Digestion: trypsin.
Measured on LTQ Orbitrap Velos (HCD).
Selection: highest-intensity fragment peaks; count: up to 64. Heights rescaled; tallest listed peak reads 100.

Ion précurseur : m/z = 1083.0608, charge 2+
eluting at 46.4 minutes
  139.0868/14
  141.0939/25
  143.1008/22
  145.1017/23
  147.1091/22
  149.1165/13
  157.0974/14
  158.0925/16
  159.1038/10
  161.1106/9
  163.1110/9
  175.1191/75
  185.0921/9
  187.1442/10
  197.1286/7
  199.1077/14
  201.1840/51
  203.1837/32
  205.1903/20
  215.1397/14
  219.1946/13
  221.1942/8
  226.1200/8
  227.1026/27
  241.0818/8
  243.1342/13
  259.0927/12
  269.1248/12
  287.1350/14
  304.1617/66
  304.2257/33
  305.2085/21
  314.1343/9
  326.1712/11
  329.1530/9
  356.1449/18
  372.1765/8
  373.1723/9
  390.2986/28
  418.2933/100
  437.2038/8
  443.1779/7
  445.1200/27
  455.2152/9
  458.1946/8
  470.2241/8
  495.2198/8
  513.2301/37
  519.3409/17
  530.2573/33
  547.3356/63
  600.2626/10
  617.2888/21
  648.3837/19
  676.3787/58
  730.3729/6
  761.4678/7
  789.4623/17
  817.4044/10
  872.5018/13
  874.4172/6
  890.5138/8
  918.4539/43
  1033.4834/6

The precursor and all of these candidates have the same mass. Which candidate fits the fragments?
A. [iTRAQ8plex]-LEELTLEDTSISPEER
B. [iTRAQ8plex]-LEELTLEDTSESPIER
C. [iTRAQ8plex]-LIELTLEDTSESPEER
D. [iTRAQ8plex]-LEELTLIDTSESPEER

A

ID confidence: very strong
Peaks accounted for: SP-CO internal at 157.0974, y1-NH3 at 158.0925, y1 at 175.1191, SP internal at 185.0921, LT-CO internal at 187.1442, LT-H2O internal at 197.1286, PE-CO internal at 199.1077, LT internal at 215.1397, PE internal at 227.1026, EE-H2O internal at 241.0818, EL internal at 243.1342, EE internal at 259.0927, y2-NH3 at 287.1350, y2 at 304.1617, intact tag at 305.2085, SPE internal at 314.1343, PEE internal at 356.1449, EEL internal at 372.1765, a1 at 390.2986, b1 at 418.2933, SPEE internal at 443.1779, y4-NH3 at 513.2301, a2 at 519.3409, y4 at 530.2573, b2 at 547.3356, y5-NH3 at 600.2626, y5 at 617.2888, a3 at 648.3837, b3 at 676.3787, y6 at 730.3729, a4 at 761.4678, b4 at 789.4623, y7 at 817.4044, b5-H2O at 872.5018, y15^2 at 874.4172, b5 at 890.5138, y8 at 918.4539, y9 at 1033.4834